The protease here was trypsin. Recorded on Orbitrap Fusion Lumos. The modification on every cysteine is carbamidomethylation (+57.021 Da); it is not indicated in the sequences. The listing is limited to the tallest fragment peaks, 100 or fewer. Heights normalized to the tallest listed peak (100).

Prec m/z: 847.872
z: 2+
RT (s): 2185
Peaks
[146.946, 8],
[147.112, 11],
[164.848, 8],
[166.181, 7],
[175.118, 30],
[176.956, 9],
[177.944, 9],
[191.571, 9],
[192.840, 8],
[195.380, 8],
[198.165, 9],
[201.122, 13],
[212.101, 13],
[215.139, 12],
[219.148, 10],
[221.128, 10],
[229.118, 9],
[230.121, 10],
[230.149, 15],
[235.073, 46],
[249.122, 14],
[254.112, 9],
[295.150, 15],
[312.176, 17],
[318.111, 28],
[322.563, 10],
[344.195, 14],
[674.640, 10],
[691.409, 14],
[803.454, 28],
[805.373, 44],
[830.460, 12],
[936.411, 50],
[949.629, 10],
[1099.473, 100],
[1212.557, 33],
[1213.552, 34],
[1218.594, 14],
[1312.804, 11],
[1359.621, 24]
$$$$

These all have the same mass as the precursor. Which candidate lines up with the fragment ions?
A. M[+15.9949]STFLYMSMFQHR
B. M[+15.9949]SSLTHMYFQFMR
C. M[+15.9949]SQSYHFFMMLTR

Choose A, M[+15.9949]STFLYMSMFQHR.

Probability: 99%
Ions assigned: y1 (175.12), internal TF-CO (221.13), b2 (235.07), internal TF (249.12), y2-NH3 (295.15), y2 (312.18), b3-H2O (318.11), y6 (805.37), y7 (936.41), y8 (1099.47), y9 (1212.56), y9 isotope (1213.55), y10 (1359.62)